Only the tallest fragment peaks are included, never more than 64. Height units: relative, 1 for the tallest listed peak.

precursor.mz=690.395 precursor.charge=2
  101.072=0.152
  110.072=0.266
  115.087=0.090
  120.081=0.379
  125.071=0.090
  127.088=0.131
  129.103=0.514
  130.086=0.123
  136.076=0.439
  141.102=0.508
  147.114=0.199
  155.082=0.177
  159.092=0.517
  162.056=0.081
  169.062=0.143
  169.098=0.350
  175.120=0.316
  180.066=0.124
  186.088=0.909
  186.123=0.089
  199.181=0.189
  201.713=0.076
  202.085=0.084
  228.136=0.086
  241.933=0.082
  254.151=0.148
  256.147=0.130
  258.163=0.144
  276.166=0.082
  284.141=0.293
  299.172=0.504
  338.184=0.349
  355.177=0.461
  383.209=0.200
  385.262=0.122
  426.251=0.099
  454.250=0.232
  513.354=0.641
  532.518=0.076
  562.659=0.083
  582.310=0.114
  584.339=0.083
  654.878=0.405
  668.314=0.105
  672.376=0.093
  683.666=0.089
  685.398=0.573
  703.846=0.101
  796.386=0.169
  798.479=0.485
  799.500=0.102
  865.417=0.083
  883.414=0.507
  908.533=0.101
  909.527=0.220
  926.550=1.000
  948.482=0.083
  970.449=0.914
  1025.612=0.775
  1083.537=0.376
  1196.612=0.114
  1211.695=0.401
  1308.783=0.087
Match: APWVQLGDKPIR - 0.99
Formula: C64H102N18O16; Theoretical neutral mass: 1378.7721 Da; Intensity explained: 49%; From protein: Large ribosomal subunit protein uL22m (MRPL22, P53881); Observed mass: 1378.775 Da; Order not fixed by the main ion series: G7-D8, P10-I11
Marked peaks:
926.55 y8
1025.61 y9
513.35 y4
685.40 y6
159.09 imm(W)
141.10 a2
798.48 y7
355.18 b3
654.88 y11++
1211.70 y10
169.10 b2
175.12 y1
284.14 int PW
454.25 b4
909.53 y8-NH3
383.21 int PWV
101.07 imm(Q)
256.15 int PW-CO
385.26 y3
582.31 b5
908.53 y8-H2O
426.25 a4
228.14 int VQ
Probably co-isolated: ANLLSSSNFEATK [z=2] - y1 147.11, b2 186.09, b3 299.17, y7 796.39, y8 883.41, y9 970.45, y10 1083.54

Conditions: The sample was obtained from Saccharomyces cerevisiae. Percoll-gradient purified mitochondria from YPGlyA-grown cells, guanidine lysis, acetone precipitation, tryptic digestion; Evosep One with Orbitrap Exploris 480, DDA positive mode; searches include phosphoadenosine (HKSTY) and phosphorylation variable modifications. The sample: material: mitochondria; genotype: wild type; method: Orbitrap Exploris 480, DDA positive mode. Digest: trypsin. Spectra were acquired by HCD fragmentation.